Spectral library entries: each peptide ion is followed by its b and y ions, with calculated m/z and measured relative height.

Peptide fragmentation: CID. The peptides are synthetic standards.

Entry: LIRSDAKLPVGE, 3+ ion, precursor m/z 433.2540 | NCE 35
148.060,8 (y1)
205.082,19 (y2)
227.175,2 (b2)
293.171,2 (b5++)
304.150,4 (y3)
357.213,2 (y7++)
383.277,5 (b3)
392.737,7 (b7++)
401.203,6 (y4)
414.727,10 (y8++)
449.279,6 (b8++)
470.309,1 (b4)
497.806,4 (b9++)
514.287,5 (y5)
536.293,15 (y10++)
547.340,100 (b10++)
575.851,40 (b11++)
585.336,5 (b5)
592.835,6 (y11++)
642.382,3 (y6)
656.373,5 (b6)
713.419,1 (y7)

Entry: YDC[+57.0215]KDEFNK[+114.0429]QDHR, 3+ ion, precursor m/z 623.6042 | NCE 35
279.098,12 (b2)
312.178,100 (y2)
399.204,12 (y5++)
427.205,12 (y3)
439.128,18 (b3)
456.226,15 (y6++)
529.760,35 (y7++)
555.263,29 (y4)
567.223,35 (b4)
594.281,44 (y8++)
651.795,35 (y9++)
657.775,12 (b9++)
682.250,24 (b5)
715.842,41 (y10++)
721.804,15 (b10++)
779.317,53 (b11++)
795.858,91 (y11++)
797.401,18 (y5)
811.293,35 (b6)
847.847,21 (b12++)
853.371,50 (y12++)
911.444,3 (y6)
958.361,9 (b7)
1072.404,6 (b8)

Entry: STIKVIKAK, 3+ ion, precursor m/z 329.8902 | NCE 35
147.113,9 (y1)
173.626,1 (y3++)
189.087,16 (b2)
218.150,4 (y2)
230.168,4 (y4++)
279.702,3 (y5++)
302.171,17 (b3)
321.713,7 (b6++)
343.750,9 (y6++)
346.245,8 (y3)
385.760,7 (b7++)
400.292,100 (y7++)
421.279,8 (b8++)
430.266,19 (b4)
450.816,28 (y8++)
459.329,7 (y4)
529.334,5 (b5)
558.397,15 (y5)